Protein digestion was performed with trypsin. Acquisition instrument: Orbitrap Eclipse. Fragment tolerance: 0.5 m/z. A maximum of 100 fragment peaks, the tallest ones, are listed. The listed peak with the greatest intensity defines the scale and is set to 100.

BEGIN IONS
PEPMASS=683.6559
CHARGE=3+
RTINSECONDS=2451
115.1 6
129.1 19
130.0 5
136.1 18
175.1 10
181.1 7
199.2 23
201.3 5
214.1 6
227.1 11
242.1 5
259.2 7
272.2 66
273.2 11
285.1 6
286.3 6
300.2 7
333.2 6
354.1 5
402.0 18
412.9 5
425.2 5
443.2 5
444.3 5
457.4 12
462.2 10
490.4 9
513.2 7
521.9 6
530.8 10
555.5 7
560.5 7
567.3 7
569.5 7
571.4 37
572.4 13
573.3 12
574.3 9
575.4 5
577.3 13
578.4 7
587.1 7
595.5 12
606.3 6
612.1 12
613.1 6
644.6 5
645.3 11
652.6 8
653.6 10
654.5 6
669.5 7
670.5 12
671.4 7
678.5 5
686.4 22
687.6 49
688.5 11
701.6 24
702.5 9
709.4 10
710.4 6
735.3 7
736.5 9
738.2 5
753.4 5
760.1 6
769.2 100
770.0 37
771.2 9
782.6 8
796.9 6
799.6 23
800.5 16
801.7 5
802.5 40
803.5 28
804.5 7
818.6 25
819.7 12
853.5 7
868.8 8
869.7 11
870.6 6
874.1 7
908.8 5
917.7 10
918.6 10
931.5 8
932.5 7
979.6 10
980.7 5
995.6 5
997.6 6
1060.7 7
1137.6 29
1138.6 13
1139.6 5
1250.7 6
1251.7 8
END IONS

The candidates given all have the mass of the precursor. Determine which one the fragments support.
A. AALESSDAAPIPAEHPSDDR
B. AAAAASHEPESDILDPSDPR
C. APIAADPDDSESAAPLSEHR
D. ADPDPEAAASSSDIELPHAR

Candidate B. Compare the matched b and y ions: 3 for A, 18 for B, 2 for C and 3 for D.

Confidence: 99%
Fragment ions: 175.1 -> y1, 272.2 -> y2, 571.4 -> y5, 686.4 -> y6, 799.6 -> y7, 735.3 -> y13²⁺, 918.6 -> y17²⁺, 709.4 -> b8, 1137.6 -> b12, 569.5 -> b12²⁺, 1250.7 -> b13, 115.1 -> a2, 572.4 -> y5 13C, 710.4 -> b8 13C, 1138.6 -> b12 13C